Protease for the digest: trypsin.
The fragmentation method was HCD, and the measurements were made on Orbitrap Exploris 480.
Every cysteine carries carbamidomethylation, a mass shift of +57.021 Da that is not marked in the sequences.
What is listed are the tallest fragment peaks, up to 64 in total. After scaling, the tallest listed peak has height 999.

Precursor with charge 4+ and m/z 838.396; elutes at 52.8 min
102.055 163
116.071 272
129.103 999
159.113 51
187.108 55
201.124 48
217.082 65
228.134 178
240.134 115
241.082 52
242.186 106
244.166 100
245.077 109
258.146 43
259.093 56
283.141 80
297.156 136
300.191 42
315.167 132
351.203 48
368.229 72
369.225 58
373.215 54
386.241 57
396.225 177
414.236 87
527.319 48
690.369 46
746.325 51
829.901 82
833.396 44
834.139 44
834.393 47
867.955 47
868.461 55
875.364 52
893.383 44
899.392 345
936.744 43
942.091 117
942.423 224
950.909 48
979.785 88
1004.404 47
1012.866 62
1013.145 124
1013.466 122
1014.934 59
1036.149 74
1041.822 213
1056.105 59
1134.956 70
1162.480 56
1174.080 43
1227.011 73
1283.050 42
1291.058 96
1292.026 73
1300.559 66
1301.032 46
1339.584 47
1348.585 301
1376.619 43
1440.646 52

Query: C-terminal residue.
P, that is, proline.

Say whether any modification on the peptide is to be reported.
No modification to report.

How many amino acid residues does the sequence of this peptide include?
Number of residues: 29.

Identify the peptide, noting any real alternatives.
1. GGLSVIKPPTDEQQQRPQEEEEEEEDEKP (prob. 0.99)

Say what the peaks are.
Imm-E at 102.055, y1 at 116.071, y3^2+ at 187.108, internal-LS at 201.124, internal-TD at 217.082, b3 at 228.134, internal-EK-H2O at 240.134, internal-EE-H2O at 241.082, internal-IK at 242.186, y2 at 244.166, internal-DE at 245.077, internal-EK at 258.146, internal-EE at 259.093, b4-H2O at 297.156, internal-LSV at 300.191, b4 at 315.167, b8-NH3^2+ at 368.229, y3 at 373.215, a5 at 386.241, b5-H2O at 396.225, b5 at 414.236, b6 at 527.319, y6 at 746.325, precursor-NH3^4+ at 834.139, precursor-NH3^4+ M+1 at 834.393, b16^2+ at 867.955, b16^2+ M+1 at 868.461, y7 at 875.364, y22^3+ at 899.392, y23^3+ at 942.091, y23^3+ M+1 at 942.423, y15^2+ at 950.909, y24^3+ at 979.785, y8 at 1004.404, y16^2+ at 1014.934, y26^3+ at 1041.822, y18-NH3^2+ at 1134.956, b21^2+ at 1174.080, y21-H2O^2+ at 1291.058, y22-H2O^2+ at 1339.584, y22^2+ at 1348.585

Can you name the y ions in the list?
y1, y2, y3, y6, y7, y8, y15, y16, y22, y23, y24 and y26.

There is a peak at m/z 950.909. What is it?
At m/z 950.909: y15^2+, corresponding to the last 15 residues (QRPQEEEEEEEDEKP), charge 2+.